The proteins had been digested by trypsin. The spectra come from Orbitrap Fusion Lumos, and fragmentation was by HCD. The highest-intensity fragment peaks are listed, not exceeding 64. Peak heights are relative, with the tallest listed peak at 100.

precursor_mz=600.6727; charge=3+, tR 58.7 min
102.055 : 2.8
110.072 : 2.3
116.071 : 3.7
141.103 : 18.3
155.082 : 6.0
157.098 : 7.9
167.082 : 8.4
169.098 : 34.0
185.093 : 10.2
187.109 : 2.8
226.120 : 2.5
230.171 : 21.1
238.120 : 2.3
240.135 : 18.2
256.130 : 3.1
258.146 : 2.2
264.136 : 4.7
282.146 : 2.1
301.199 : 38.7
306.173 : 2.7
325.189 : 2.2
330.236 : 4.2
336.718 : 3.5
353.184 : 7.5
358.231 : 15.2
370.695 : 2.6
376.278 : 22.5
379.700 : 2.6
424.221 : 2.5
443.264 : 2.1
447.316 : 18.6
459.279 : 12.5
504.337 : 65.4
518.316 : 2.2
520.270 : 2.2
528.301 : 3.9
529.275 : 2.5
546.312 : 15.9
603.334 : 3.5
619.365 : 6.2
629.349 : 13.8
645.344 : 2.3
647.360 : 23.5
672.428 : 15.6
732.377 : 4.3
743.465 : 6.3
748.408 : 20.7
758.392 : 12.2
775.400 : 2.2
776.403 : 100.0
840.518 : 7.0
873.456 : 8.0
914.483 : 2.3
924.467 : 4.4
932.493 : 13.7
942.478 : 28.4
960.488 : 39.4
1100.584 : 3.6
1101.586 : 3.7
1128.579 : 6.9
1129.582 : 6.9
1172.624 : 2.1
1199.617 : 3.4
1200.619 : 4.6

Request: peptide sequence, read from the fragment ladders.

The neutral mass is 1798.996 Da for the 3+ precursor at m/z 600.6727.

y ladder, starting at 19.018 for water plus a proton, read from the C-terminus:
y1 376.278: +357.260 = K(+229.16)
y2 447.316: +71.038 = A
y3 504.337: +57.021 = G
y5 672.428: +168.091 = a mass that would fit A + P
y6 743.465: +71.037 = A
y7 840.518: +97.053 = P
Taking the last y ion from MH+ leaves 959.49 = an open gap

b series, N-terminal end first, starting from the mass of a proton (1.007):
b1 358.231: +357.224 = Q with the terminal +229.16
b2 459.279: +101.048 = T
b3 546.312: +87.033 = S
b4 647.360: +101.048 = T
b5 776.403: +129.043 = E
b6 873.456: +97.053 = P
b7 960.488: +87.032 = S
b9 1128.579: +168.091 = a mass that would fit A + P
b10 1199.617: +71.038 = A

Across the two ladders, b 1199.617 to the complement of y 504.337: 97.06 = P

Peptide matched to the spectrum: (+229.16)-QTSTEPSPAAPGAK(+229.16), computed mass 1798.983 Da.

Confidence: 0.99
Labelled peaks: {"y1+": 376.278, "y2+": 447.316, "y3+": 504.337, "y4++": 301.199, "y5+": 672.428, "y5++": 336.718, "y6+": 743.465, "y7+": 840.518, "b1+": 358.231, "b2+": 459.279, "b3+": 546.312, "b4+": 647.360, "b5+": 776.403, "b6+": 873.456, "b7+": 960.488, "b9+": 1128.579, "b10+": 1199.617, "b3-H2O+": 528.301, "b4-H2O+": 629.349, "b5-H2O+": 758.392, "b7-H2O+": 942.478, "a1+": 330.236, "a3+": 518.316, "a4+": 619.365, "a5+": 748.408, "a7+": 932.493, "a9+": 1100.584, "internal-PA-CO": 141.103, "internal-PG": 155.082, "internal-PS-CO": 157.098, "internal-PS-H2O": 167.082, "internal-PA": 169.098, "internal-PS": 185.093, "internal-APG": 226.120, "internal-SPA-H2O": 238.120, "internal-PAA": 240.135, "internal-SPA": 256.130, "internal-PSP-H2O": 264.136, "internal-PSP": 282.146, "internal-PSPA": 353.184, "internal-PSPAA": 424.221, "Imm-E": 102.055, "intact tag": 230.171, "a9+ M+1": 1101.586, "b9+ M+1": 1129.582, "b10+ M+1": 1200.619}